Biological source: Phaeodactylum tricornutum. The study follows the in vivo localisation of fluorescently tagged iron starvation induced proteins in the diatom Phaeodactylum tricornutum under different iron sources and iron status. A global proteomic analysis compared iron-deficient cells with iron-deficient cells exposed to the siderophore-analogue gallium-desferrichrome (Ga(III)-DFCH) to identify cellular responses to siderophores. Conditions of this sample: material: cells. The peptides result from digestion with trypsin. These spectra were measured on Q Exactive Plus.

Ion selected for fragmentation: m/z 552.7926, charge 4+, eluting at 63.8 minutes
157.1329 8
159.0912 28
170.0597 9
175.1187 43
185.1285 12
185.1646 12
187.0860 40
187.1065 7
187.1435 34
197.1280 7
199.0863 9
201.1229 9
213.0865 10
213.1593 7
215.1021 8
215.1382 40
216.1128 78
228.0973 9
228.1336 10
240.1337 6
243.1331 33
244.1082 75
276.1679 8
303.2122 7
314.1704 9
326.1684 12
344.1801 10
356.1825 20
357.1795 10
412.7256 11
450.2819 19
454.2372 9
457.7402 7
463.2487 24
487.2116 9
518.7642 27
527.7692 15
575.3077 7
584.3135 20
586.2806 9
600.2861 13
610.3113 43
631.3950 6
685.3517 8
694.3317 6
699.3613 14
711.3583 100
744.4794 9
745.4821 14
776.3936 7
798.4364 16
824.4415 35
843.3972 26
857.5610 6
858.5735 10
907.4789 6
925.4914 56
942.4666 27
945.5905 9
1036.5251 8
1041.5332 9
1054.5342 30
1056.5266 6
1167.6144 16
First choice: GWLNEKDVVLETLTC[Carbamidomethyl]FKR [almost certain]
Mods: carbamidomethylation on C15 | Calculated monoisotopic mass: 2207.1409 Da | Intensity explained: 78% | Bonds covered: 12 of 17 | Precursor neutral mass: 2207.141 Da
Fragment annotation: 159.0912 = Imm-W, 175.1187 = y1, 185.1646 = internal-VL-CO, 187.1065 = internal-DV-CO, 187.1435 = internal-TL-CO, 197.1280 = internal-TL-H2O, 213.1593 = internal-VL, 215.1021 = internal-DV, 215.1382 = internal-TL, 216.1128 = a2, 228.1336 = internal-LN, 243.1331 = internal-LE, 244.1082 = b2, 276.1679 = internal-FK, 303.2122 = y2, 314.1704 = internal-DVV, 326.1684 = internal-LET-H2O, 344.1801 = internal-LET, 356.1825 = y5++, 412.7256 = y6++, 450.2819 = y3, 463.2487 = y7++, 487.2116 = internal-NEKD, 518.7642 = y8-H2O++, 527.7692 = y8++, 575.3077 = y9-H2O++, 584.3135 = y9++, 610.3113 = y4, 694.3317 = y5-NH3, 711.3583 = y5, 824.4415 = y6, 843.3972 = b7, 907.4789 = y7-H2O, 925.4914 = y7, 942.4666 = b8, 1036.5251 = y8-H2O, 1041.5332 = b9, 1054.5342 = y8, 1167.6144 = y9